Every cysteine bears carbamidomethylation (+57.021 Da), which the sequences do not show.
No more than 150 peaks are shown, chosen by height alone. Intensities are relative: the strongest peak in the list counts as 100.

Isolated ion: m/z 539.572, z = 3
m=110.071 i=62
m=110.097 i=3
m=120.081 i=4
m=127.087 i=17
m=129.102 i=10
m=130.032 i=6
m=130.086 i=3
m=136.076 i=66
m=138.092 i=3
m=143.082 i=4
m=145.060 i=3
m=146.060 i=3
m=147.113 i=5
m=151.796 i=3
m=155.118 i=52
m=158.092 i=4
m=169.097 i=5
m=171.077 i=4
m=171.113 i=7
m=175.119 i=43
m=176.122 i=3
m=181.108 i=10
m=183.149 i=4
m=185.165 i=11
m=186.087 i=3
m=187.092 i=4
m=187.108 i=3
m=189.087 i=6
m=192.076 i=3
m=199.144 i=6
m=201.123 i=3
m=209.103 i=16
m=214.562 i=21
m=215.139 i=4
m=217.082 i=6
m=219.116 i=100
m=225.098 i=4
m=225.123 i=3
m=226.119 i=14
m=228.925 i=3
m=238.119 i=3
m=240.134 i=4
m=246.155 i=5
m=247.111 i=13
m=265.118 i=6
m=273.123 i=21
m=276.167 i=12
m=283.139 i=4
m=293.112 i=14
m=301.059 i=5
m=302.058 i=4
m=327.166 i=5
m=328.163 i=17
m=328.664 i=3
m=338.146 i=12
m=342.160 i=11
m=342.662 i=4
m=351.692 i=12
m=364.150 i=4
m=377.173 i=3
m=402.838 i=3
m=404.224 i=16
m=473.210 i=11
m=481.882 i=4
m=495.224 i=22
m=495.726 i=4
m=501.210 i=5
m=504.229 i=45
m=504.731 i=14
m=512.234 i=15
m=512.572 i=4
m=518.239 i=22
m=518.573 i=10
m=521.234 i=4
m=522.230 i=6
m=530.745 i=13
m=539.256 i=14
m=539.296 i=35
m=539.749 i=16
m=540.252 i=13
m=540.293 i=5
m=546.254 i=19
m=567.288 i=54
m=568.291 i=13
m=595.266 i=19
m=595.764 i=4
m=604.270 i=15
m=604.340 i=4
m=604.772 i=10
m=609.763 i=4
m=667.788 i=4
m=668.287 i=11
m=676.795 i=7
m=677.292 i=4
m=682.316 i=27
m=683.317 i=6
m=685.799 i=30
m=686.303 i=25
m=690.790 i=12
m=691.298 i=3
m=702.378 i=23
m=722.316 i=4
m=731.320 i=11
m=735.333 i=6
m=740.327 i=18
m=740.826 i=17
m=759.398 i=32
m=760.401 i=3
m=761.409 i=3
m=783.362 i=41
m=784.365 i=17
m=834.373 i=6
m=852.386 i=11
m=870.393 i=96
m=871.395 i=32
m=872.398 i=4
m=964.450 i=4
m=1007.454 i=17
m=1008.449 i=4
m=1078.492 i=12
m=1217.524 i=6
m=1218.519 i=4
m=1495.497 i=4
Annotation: y1 = 175.12, y2 = 276.17, y3 = 404.22, y4 = 567.29, y5 = 682.32, y6 = 783.36, y7 = 870.39, y8 = 1007.45, y8^2 = 504.23, y9 = 1078.49, y10^2 = 604.27, y11^2 = 685.80, y12^2 = 735.33, b2 = 247.11, y1-NH3 = 158.09, y7-H2O = 852.39, y8-H2O^2 = 495.22, y9-H2O^2 = 530.75, y10-H2O^2 = 595.27, y11-H2O^2 = 676.80, b5-CH4SO = 546.25, b6-CH4SO = 683.32, b8-CH4SO = 871.40, a2 = 219.12, p-CH4SO^3 = 518.24, internal ST-H2O = 171.08, internal AH-CO = 181.11, internal ST = 189.09, internal AH = 209.10, internal TD = 217.08, internal HS = 225.10, internal YE-CO = 265.12, internal YE = 293.11, internal EAH = 338.15, internal YEA = 364.15, internal YEAH = 501.21, imm(H) = 110.07, imm(Y) = 136.08, y1 iso1 = 176.12, y8-H2O^2 iso1 = 495.73, y8^2 iso1 = 504.73, p-CH4SO^3 iso1 = 518.57, y4 iso1 = 568.29, y10-H2O^2 iso1 = 595.76, y10^2 iso1 = 604.77, y11-H2O^2 iso1 = 677.29, y11^2 iso1 = 686.30, y6 iso1 = 784.37, b8-CH4SO iso1 = 872.40, y8 iso1 = 1008.45
Proposed sequence: M[Oxidation]VYEAHSTDYQTR, almost certain, 99%
Elemental formula: C68H101N19O25S
Theoretical neutral mass: 1615.6937 Da
Measured neutral mass: 1615.694 Da
Order not fixed by the main ion series: none

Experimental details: Peptides were produced with trypsin as the protease. Recorded on Q Exactive HF.